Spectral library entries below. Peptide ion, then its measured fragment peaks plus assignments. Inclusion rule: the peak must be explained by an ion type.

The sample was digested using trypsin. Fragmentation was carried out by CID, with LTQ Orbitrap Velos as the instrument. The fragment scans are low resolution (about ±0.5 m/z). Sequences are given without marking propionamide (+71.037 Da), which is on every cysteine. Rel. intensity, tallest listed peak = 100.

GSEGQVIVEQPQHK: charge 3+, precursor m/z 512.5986
[256.1,4] <b3-H2O>;[383.8,3] <y6^2>;
[433.4,10] <y7^2>;[458.9,8] <y12-H2O^3 or b5>;
[464.8,7] <y12^3>;[490.0,14] <y8^2>;
[491.2,2] <y4-H2O>;[493.8,9] <y13^3>;
[539.5,15] <y9^2>;[603.6,7] <y10^2>;
[632.1,85] <y11^2>;[653.4,3] <b7-H2O>;
[687.6,9] <y12-H2O^2>;[696.6,100] <y12^2>;
[766.4,3] <y6>;[865.5,3] <y7>
Certainty: near certain

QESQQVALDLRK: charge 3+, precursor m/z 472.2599
[241.1,11] <b2-NH3>;[322.8,17] <y5^2>;
[341.7,18] <b6-H2O^2>;[358.4,39] <y6^2>;
[386.6,35] <b7^2 or y10^3>;[407.8,22] <y7^2>;
[416.4,9] <y3>;[466.3,70] <parent-H2O^3>;
[531.4,17] <y4>;[532.4,4] <y4+i>;
[535.7,12] <y9^2>;[579.5,100] <y10^2>;
[583.3,33] <b5-H2O>;[584.2,12] <b5-H2O+i>;
[626.0,18] <b11-H2O^2>;[644.3,35] <y5>;
[645.4,6] <y5+i>;[682.4,15] <b6-H2O>;
[715.5,32] <y6>;[753.4,11] <b7-H2O>;
[754.4,4] <b7-H2O+i>
Certainty: near certain